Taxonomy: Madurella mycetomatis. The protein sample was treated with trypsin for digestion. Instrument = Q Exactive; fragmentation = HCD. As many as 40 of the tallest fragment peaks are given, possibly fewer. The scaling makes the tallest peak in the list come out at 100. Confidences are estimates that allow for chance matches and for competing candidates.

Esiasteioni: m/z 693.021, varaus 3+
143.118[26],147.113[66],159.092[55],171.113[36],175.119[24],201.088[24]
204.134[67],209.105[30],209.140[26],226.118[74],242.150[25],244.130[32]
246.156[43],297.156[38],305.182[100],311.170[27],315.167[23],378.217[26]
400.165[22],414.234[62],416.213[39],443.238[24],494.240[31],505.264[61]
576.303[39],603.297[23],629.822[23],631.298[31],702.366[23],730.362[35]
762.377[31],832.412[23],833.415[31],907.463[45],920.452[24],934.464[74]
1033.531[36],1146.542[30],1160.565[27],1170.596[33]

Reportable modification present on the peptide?
The answer is no.

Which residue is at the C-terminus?
That is lysine (K).

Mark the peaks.
305.182 y3, 934.464 y9, 204.134 y2, 147.113 y1, 414.234 b4, 505.264 y5, 159.092 W immonium, 907.463 b9, 576.303 y6, 416.213 y4-H2O, 297.156 b3-H2O, 1033.531 y10, 171.113 VA internal, 1170.596 y11, 244.130 y5-H2O²⁺, 833.415 y8, 762.377 y7, 209.105 y4-NH3²⁺, 143.118 VA-CO internal, 201.088 AE internal, 315.167 b3, 832.412 y16²⁺

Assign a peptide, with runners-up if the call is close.
ADKVADVAHHVTAWAAETGK
Certainty: confident, 99%